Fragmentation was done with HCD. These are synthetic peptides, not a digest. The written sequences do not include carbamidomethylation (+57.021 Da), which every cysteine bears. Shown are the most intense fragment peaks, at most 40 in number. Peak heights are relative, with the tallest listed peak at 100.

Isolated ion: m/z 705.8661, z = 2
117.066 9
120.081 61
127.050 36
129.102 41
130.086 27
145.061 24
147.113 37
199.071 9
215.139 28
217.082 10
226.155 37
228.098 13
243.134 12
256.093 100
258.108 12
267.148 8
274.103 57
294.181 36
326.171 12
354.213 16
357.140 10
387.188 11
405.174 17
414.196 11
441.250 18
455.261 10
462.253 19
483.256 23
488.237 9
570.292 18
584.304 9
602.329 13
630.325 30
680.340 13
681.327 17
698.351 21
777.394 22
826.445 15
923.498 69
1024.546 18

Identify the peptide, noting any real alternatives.
GSELTPKQEFFK
Confidence: very strong

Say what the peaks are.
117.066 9 a2
120.081 61 F immonium
127.050 36 b2-H2O
129.102 41 y1-H2O
130.086 27 y1-NH3
145.061 24 b2
147.113 37 y1
199.071 9 SE-H2O internal
215.139 28 LT internal
217.082 10 SE internal
226.155 37 PK internal
228.098 13 unknown
243.134 12 EL internal
256.093 100 b3-H2O
258.108 12 QE internal
267.148 8 unknown
274.103 57 b3
294.181 36 y2
326.171 12 unknown
354.213 16 PKQ internal
357.140 10 unknown
387.188 11 b4
405.174 17 QEF internal
414.196 11 unknown
441.250 18 y3
455.261 10 TPKQ internal
462.253 19 y7^2+
483.256 23 PKQE internal
488.237 9 b5
570.292 18 y4
584.304 9 unknown
602.329 13 unknown
630.325 30 PKQEF internal
680.340 13 y5-H2O
681.327 17 y5-NH3
698.351 21 y5
777.394 22 PKQEFF internal
826.445 15 y6
923.498 69 y7
1024.546 18 y8

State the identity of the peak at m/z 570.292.
That's y4 at m/z 570.292, in other words the last 4 residues (EFFK), charge 1+.

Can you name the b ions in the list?
b2, b3, b4 and b5.

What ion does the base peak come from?
You are looking at b3-H2O at m/z 256.093, which corresponds to the first 3 residues (GSE), charge 1+ after loss of water.

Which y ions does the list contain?
y1, y2, y3, y4, y5, y6, y7 and y8.